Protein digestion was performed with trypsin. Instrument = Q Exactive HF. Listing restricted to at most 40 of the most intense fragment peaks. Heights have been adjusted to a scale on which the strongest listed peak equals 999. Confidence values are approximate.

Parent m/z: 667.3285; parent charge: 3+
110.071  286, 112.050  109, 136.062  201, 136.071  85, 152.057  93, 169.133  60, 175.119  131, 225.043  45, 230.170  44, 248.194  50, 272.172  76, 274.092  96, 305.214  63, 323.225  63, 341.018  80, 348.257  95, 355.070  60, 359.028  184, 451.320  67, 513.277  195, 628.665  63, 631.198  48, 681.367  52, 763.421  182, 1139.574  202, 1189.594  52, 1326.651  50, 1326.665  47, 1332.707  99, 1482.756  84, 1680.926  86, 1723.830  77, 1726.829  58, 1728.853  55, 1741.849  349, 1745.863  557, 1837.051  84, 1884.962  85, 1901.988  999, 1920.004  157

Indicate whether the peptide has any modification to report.
Yes. Present: a TMTpro tag on the N-terminus and phosphorylation on S4.

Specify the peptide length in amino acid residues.
14 residues long.

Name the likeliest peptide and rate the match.
- [+304.2071]-DRHS[+79.9663]ELDLHPSGPR | 99%

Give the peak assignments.
ion	m/z
immonium H	110.071
y(1)	175.119
y(2)	272.172
whole tag	305.214
y(5)	513.277
y(7)	763.421
b(7)-H3PO4	1139.574
y(11)-H3PO4	1189.594
y(12)-H3PO4	1326.651
y(13)-H3PO4	1482.756

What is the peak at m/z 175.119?
Identity of m/z 175.119: y(1) - the last residue (R), charge 1+.

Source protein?
Syntaphilin (Snph, B5DF41), residues 344 to 357.

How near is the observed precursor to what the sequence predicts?
That is an error of +2.0 ppm, since the calculated m/z is 667.3272.